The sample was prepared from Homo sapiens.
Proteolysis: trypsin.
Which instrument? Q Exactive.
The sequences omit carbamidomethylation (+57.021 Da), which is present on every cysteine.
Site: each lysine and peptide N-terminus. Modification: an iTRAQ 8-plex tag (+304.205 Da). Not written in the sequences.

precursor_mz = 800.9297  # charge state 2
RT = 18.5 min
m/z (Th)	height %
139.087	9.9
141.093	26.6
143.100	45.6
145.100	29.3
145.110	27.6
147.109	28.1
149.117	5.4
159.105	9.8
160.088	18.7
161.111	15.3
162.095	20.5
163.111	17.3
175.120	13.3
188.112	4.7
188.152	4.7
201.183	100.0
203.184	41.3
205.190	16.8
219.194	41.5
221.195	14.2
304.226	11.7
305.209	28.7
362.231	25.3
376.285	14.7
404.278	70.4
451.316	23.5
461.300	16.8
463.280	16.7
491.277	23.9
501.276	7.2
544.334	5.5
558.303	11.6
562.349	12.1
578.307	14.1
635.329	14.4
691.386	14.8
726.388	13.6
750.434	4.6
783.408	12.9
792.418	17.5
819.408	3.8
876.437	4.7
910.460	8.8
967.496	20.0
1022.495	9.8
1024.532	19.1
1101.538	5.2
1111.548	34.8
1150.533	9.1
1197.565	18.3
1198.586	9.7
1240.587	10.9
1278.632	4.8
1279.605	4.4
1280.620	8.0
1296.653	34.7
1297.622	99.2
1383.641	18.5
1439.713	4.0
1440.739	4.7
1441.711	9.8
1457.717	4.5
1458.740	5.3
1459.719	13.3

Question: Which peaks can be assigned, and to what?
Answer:
y1 +K	451.316
y4 +GNQ	750.434
y5 +C	910.460
y8 +GTE	1197.565
b1 +V	404.278
b2 +G	461.300
b3 +T	562.349
b4 +E	691.386
b7 +CGN	1022.495
b8 +Q	1150.533
b3-H2O	544.334
a1	376.285
p-NH3^2	792.418
whole tag	305.209

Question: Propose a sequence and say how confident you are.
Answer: VGTECGNQK - 99%
Further peaks fit a co-eluting peptide: GESGPSGPAGPTGAR (2+, m/z 801.41): y5 501.276, b3 578.307, b4 635.329, y8 726.388, y9 783.408, b6 819.408, b10 1101.538, b11 1198.586, y14 1240.587